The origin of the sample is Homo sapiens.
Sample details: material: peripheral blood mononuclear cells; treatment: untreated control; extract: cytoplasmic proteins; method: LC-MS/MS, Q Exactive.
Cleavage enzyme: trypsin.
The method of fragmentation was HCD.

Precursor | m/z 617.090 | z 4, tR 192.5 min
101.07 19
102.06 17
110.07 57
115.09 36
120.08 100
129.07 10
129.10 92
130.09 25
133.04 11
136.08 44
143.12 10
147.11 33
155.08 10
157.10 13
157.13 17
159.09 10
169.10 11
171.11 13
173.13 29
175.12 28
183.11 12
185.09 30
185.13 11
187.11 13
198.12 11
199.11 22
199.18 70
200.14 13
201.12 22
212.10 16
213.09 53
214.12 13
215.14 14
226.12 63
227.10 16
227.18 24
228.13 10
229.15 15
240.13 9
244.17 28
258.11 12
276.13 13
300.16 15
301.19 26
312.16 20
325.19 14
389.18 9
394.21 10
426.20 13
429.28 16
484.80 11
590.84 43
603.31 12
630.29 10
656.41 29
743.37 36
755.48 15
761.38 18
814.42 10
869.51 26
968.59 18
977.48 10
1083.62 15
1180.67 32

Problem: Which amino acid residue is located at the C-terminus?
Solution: Lysine, i.e. K.

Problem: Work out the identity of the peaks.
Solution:
ion	m/z
y1 +K	147.11
y2 +P	244.17
y3 +G	301.19
y4 +K	429.28
y6 +NL	656.41
y7 +V	755.48
y8 +N	869.51
y9 +V	968.59
y9^2+	484.80
y10 +D	1083.62
y11 +P	1180.67
y11^2+	590.84
b2 +TP	199.11
b6	603.31
b8 +SA	761.38
y1-H2O	129.10
y1-NH3	130.09
b8-H2O	743.37
a2	171.11
int(PDV)	312.16
int(PQV)	325.19
int(PSFG)	389.18
int(PDVN)	426.20
immonium Q	101.07
immonium F	120.08

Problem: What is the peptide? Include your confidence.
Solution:
* TPSFGISAPQVSIPDVNVNLKGPK (99%)